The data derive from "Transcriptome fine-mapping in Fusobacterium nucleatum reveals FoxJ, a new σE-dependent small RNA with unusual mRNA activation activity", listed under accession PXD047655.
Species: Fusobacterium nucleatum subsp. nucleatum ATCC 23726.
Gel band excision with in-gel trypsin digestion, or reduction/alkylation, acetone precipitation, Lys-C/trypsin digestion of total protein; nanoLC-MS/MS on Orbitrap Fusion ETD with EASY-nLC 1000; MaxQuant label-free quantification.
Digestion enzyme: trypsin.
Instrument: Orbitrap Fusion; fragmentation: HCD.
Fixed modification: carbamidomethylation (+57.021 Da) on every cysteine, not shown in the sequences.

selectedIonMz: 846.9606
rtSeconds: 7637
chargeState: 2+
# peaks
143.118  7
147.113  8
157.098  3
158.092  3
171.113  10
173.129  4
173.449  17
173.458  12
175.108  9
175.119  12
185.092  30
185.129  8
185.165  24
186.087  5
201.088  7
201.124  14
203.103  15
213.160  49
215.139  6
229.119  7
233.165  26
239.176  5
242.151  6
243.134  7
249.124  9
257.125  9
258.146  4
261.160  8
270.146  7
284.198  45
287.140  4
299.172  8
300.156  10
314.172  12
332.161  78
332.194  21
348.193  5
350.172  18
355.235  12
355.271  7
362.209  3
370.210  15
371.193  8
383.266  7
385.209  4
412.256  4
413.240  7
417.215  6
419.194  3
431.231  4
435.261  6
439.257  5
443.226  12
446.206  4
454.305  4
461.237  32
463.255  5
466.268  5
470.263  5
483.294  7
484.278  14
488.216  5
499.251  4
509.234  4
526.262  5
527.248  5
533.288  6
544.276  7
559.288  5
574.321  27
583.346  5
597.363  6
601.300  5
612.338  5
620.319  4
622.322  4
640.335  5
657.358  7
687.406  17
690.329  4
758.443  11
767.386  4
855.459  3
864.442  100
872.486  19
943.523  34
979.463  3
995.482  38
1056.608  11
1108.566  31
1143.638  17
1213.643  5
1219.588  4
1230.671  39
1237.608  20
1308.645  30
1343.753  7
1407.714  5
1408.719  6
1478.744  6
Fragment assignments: 147.113 (y1+); 332.194 (y3+); 461.237 (y4+); 574.321 (y5+); 687.406 (y6+); 758.443 (y7+); 872.486 (y8+); 943.523 (y9+); 1056.608 (y10+); 1143.638 (y11+); 1230.671 (y12+); 1343.753 (y13+); 203.103 (b2+); 350.172 (b3+); 463.255 (b4+); 258.146 (y2-NH3+); 443.226 (y4-H2O+); 855.459 (y8-NH3+); 1213.643 (y12-NH3+); 185.092 (b2-H2O+); 332.161 (b3-H2O+); 175.108 (a2+); 435.261 (a4+); 257.125 (int ANA); 299.172 (int IAN); 300.156 (int IEG); 348.193 (int FIS); 362.209 (int TFI); 370.210 (int IANA); 412.256 (int NALI); 413.240 (int LIEG)
Proposed peptide: TTFISSIANALIEGQK (very high)
Formula: C75H125N19O25
Calculated monoisotopic mass: 1691.9094 Da
Share of listed intensity explained: 40%
Backbone bonds with an ion: 13 of 15
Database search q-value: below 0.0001
Source protein: Transcription termination factor Rho (rho, Q8RG42)
Location: 174-189
Precursor neutral mass: 1691.907 Da
Order taken from the database: G14-Q15